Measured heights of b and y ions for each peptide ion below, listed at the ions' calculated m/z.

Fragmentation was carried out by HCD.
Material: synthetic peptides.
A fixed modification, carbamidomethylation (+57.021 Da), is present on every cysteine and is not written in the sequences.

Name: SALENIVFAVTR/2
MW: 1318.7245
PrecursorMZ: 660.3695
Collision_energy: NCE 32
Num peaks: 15
159.076 17 b2
175.119 6 y1
272.160 21 b3
276.167 9 y2
375.235 8 y3
401.203 7 b4
446.272 17 y4
515.246 6 b5
593.341 53 y5
628.330 8 b6
692.409 100 y6
805.493 22 y7
919.536 45 y8
1048.579 30 y9
1161.663 6 y10

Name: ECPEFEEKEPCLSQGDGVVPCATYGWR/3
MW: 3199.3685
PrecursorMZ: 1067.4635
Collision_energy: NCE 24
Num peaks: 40
175.119 2 y1
290.081 17 b2
387.133 1 b3
418.220 2 y3
457.203 1 y7++
505.729 27 y8++
516.176 1 b4
555.263 6 y9++
581.283 2 y4
663.244 3 b5
682.331 3 y5
753.368 3 y6
783.362 3 y14++
792.287 4 b6
818.337 1 b13++
826.878 2 y15++
882.366 2 b14++
913.398 3 y7
921.329 3 b7
968.390 2 b16++
996.901 4 b17++
1010.451 100 y8
1011.962 7 y18++
1046.435 11 b18++
1049.424 1 b8
1095.970 9 b19++
1109.520 29 y9
1140.530 2 y20++
1178.467 9 b9
1205.052 3 y21++
1208.588 3 y10
1265.609 7 y11
1269.573 2 y22++
1275.520 1 b10
1343.107 3 y23++
1380.636 2 y12
1437.658 6 y13
1456.155 12 y25++
1548.635 3 b12
1652.749 2 y15

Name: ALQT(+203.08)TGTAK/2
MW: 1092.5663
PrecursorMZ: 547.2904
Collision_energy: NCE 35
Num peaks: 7
147.113 18 y1
185.128 55 b2
218.150 21 y2
313.187 19 b3
319.198 50 y3
376.219 86 y4
477.267 100 y5

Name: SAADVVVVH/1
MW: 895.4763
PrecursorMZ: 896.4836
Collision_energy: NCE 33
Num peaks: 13
156.077 63 y1
159.076 6 b2
230.114 3 b3
255.145 56 y2
345.140 43 b4
354.214 33 y3
444.209 88 b5
453.282 18 y4
543.277 100 b6
552.350 6 y5
642.346 40 b7
667.377 3 y6
741.414 6 b8

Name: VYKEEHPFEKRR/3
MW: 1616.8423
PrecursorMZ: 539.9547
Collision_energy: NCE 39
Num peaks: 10
175.119 71 y1
230.161 10 y3++
416.743 37 y6++
459.315 13 y3
485.272 33 y7++
549.794 27 y8++
614.315 71 y9++
678.363 100 y10++
759.894 42 y11++
832.479 23 y6

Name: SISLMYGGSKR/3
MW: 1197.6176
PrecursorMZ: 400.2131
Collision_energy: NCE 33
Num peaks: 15
175.119 28 y1
201.123 72 b2
224.137 2 y4++
252.648 4 y5++
288.155 2 b3
303.214 3 y2
334.180 18 y6++
390.246 2 y3
399.700 20 y7++
447.267 11 y4
456.242 4 y8++
499.758 6 y9++
504.289 93 y5
667.352 100 y6
798.393 64 y7

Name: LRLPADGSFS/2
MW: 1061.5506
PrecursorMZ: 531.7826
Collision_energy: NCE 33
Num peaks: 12
106.050 12 y1
253.118 30 y2
270.192 8 b2
333.700 5 b6++
362.211 5 b7++
383.277 8 b3
405.727 6 b8++
551.366 13 b5
666.393 36 b6
723.415 25 b7
810.447 100 b8
957.515 11 b9

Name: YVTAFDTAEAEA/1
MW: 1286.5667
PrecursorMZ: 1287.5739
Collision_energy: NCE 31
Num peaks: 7
263.139 100 b2
364.187 80 b3
582.292 43 b5
697.319 55 b6
798.367 39 b7
869.404 30 b8
998.447 45 b9

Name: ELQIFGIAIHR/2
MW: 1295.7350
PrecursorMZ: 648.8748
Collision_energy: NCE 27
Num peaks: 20
175.119 9 y1
243.134 7 b2
312.178 13 y2
371.193 41 b3
407.240 2 y7++
425.262 10 y3
463.782 1 y8++
484.277 11 b4
496.299 22 y4
527.811 17 y9++
584.353 4 y10++
609.383 8 y5
631.345 10 b5
666.405 67 y6
688.366 2 b6
801.451 1 b7
813.473 100 y7
872.488 1 b8
926.557 43 y8
1054.616 11 y9

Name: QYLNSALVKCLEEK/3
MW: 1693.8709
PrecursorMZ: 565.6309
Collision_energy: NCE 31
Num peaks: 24
147.113 22 y1
276.155 30 y2
292.129 7 b2
339.660 2 y5++
403.707 13 y6++
405.198 6 y3
453.242 15 y7++
509.784 14 y8++
518.282 7 y4
545.302 16 y9++
588.818 52 y10++
645.840 100 y11++
677.325 2 b6
678.313 37 y5
702.382 78 y12++
774.890 3 b13++
783.913 13 y13++
790.409 2 b7
806.408 42 y6
905.476 28 y7
1018.560 14 y8
1089.597 4 y9
1176.629 3 y10
1290.688 2 b11

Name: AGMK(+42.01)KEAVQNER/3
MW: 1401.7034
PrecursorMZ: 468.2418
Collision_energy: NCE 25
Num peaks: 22
129.066 6 b2
175.119 8 y1
273.635 8 y4++
304.162 2 y2
323.169 7 y5++
344.178 17 b6++
358.688 2 y6++
379.697 45 b7++
418.204 31 y3
429.231 9 b8++
493.260 1 b9++
546.263 100 y4
558.307 6 b5
572.309 12 y9++
637.830 17 y10++
645.331 33 y5
666.340 26 y11++
687.349 23 b6
716.369 8 y6
758.387 53 b7
845.411 4 y7
857.455 12 b8

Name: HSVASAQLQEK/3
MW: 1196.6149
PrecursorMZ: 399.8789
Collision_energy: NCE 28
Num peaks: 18
147.113 28 y1
225.098 33 b2
241.622 5 b5++
259.153 6 y4++
276.155 34 y2
277.140 7 b6++
323.182 4 y5++
324.167 39 b3
341.169 4 b7++
395.204 56 b4
404.214 28 y3
482.236 59 b5
517.298 100 y4
553.273 29 b6
645.357 39 y5
681.331 32 b7
716.394 13 y6
803.426 4 y7

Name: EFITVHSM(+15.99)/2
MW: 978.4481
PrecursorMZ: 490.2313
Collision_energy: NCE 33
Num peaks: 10
166.053 2 y1
253.085 13 y2
277.118 16 b2
295.634 3 y5++
352.176 3 y6++
390.144 68 y3
489.213 26 y4
590.260 100 y5
703.344 39 y6
850.413 2 y7